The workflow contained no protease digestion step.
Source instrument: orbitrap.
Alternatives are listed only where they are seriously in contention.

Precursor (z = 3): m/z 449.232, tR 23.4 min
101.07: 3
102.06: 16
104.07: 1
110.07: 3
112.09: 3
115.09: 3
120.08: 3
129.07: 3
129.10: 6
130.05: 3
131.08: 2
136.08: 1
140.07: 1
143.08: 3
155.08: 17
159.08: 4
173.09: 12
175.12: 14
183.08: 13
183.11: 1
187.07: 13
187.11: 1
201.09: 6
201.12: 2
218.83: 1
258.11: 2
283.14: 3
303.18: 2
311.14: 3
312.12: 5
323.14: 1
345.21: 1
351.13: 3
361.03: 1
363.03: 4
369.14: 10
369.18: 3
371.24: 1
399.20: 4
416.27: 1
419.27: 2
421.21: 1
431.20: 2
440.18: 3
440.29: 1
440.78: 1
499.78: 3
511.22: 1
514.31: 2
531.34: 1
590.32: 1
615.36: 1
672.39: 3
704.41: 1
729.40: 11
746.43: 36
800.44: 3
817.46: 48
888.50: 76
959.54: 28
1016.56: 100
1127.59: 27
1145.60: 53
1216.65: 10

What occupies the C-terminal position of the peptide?
R, that is, arginine.

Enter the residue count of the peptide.
It has 14 residues.

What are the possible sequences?
EAEGAAAGGTSIRR
Chance of being right: 0.99
Close rivals: none close

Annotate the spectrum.
175.12 y1+; 531.34 y4+; 345.21 y6++; 746.43 y7+; 817.46 y8+; 888.50 y9+; 959.54 y10+; 1016.56 y11+; 1145.60 y12+; 1216.65 y13+; 201.09 b2+; 514.31 y4-NH3+; 615.36 y5-NH3+; 672.39 y6-NH3+; 729.40 y7-NH3+; 800.44 y8-NH3+; 499.78 y11-H2O++; 1127.59 y12-H2O+; 183.08 b2-H2O+; 312.12 b3-H2O+; 369.14 b4-H2O+; 440.18 b5-H2O+; 511.22 b6-H2O+; 102.06 a1+; 173.09 a2+; 101.07 internal GA-CO; 115.09 internal AA-CO; 129.07 internal GA; 131.08 internal GT-CO; 143.08 internal AA; 159.08 internal GT; 183.11 internal SI-H2O; 187.07 internal EG; 201.12 internal SI; 258.11 internal AEG; 112.09 imm. R-NH3

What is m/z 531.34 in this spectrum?
The annotation at m/z 531.34 is y4+, which stands for the last 4 residues (SIRR), charge 1+.

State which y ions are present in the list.
y1, y4, y6, y7, y8, y9, y10, y11, y12 and y13.